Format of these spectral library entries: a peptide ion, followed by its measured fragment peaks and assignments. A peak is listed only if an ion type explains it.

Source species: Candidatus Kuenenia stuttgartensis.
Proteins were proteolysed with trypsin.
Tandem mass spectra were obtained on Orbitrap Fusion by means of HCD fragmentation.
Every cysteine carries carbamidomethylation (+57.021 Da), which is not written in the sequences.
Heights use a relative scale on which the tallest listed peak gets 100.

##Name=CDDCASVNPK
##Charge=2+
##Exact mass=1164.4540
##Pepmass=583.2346
Ion m/z|intensity|Ion
133.044|61|a1
244.167|100|y2
276.066|65|b2
341.184|20|y3-17
358.210|55|y3
391.094|52|b3
457.280|22|y4
544.312|59|y5
615.349|63|y6
775.380|49|y7
890.408|67|y8
1005.437|33|y9
P(correct): 0.99

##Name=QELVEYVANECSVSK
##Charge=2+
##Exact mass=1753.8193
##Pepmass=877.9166
Ion m/z|intensity|Ion
129.103|5|y1-18
136.076|3|Y immonium
147.114|4|y1
185.166|7|LV-28 internal
213.161|5|LV internal
216.135|4|y2-18
229.119|12|VE internal
230.115|20|a2
234.146|19|y2
240.099|21|b2-18
241.083|11|b2-17
243.135|4|EL internal
244.094|4|NE internal
258.110|59|b2
263.140|4|YV internal
293.115|4|EY internal
315.132|2|ANE internal
333.215|5|y3
342.204|9|ELV internal
343.199|2|a3
353.184|24|b3-18
354.168|38|b3-17
371.194|64|b3
374.173|3|VEY-18 internal
392.184|8|VEY internal
404.126|3|NEC internal
414.200|3|VANE internal
420.247|13|y4
442.268|3|a4
452.253|18|b4-18
453.237|32|b4-17
470.263|12|b4
505.269|3|LVEY internal
580.279|24|y5
581.298|14|b5-18
582.279|20|b5-17
599.307|7|b5
691.311|4|y6-18
709.323|17|y6
744.360|11|b6-18
745.341|5|b6-17
762.370|6|b6
806.341|3|y7-17
823.366|36|y7
843.429|8|b7-18
861.440|3|b7
868.916|48|parent-18^2+
894.403|100|y8
914.466|4|b8-18
993.472|68|y9
1028.508|3|b9-18
1139.516|3|y10-17
1156.536|77|y10
1267.569|13|y11-18
1285.579|87|y11
1384.647|41|y12
1497.732|24|y13
P(correct): 0.99